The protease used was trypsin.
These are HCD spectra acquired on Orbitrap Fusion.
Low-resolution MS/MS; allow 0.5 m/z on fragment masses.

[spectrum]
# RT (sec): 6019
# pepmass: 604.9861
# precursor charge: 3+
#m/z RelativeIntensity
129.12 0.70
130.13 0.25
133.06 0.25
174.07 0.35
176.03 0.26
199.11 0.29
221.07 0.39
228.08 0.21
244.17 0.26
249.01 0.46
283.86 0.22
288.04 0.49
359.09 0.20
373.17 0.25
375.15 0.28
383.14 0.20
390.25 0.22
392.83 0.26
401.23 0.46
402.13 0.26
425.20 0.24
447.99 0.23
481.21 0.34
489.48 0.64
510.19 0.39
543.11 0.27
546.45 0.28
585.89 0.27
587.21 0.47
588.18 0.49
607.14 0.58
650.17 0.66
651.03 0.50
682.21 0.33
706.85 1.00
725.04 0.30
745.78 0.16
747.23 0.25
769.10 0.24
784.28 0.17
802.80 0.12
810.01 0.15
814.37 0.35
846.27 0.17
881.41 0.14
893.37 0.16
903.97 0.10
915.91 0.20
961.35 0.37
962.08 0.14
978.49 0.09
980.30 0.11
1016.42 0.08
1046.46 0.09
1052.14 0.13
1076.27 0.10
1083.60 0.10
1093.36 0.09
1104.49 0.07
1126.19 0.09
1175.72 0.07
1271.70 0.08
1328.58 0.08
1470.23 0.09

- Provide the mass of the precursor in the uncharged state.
  With 1.00728 as the proton mass, (m/z − 1.00728) × 3 = 1811.936 Da.

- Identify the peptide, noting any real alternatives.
  (ac)-MNLLSSFPPPAEGVRR, firm, 99%

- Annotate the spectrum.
  244.17 is y4++; 784.28 is y7+; 392.83 is y7++; 881.41 is y8+; 978.49 is y9+; 489.48 is y9++; 607.14 is y11++; 650.17 is y12++; 706.85 is y13++; 174.07 is b1+; 288.04 is b2+; 401.23 is b3+; 383.14 is b3-H2O+; 373.17 is a3+

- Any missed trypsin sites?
  Yes, 1; the enzyme did not cut after R15.

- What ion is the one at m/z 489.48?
  The m/z 489.48 peak is y9++, meaning the last 9 residues (PPPAEGVRR), charge 2+.

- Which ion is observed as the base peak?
  m/z 706.85: y13++, the last 13 residues (LSSFPPPAEGVRR), charge 2+.